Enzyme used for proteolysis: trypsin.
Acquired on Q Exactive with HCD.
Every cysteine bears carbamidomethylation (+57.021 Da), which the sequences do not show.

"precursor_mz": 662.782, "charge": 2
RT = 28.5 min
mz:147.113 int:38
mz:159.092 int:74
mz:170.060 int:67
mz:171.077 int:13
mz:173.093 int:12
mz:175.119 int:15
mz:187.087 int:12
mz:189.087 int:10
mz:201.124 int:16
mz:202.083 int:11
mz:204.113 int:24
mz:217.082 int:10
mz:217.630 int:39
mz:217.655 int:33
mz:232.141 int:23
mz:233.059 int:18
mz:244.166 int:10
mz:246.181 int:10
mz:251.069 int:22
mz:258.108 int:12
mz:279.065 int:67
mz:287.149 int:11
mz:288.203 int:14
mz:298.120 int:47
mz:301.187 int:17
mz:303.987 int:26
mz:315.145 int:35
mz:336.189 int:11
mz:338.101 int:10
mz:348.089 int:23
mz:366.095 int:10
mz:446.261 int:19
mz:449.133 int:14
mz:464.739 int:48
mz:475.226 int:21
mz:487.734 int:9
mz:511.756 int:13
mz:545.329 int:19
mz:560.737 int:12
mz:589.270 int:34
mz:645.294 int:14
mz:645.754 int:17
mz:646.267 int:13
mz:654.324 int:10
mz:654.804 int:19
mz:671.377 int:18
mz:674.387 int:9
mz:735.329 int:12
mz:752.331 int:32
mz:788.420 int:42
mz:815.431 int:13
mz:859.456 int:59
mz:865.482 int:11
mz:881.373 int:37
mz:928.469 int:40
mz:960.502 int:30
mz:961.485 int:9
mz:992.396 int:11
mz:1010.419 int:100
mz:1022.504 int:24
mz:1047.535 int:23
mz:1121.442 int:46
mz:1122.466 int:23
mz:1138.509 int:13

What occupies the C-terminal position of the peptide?
R, arginine.

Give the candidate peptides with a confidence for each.
1. WQEEYNGGEGR (confident, 99%)

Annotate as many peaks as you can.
[(1010.42, "y9"), (159.09, "immonium W"), (298.12, "b2-NH3"), (1121.44, "y10-NH3"), (881.37, "y8"), (315.15, "b2"), (589.27, "y6"), (752.33, "y7"), (232.14, "y2"), (475.23, "y5"), (175.12, "y1"), (560.74, "y10-H2O++"), (287.15, "a2")]

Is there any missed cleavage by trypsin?
No missed sites.

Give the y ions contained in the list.
y1, y2, y5, y6, y7, y8 and y9.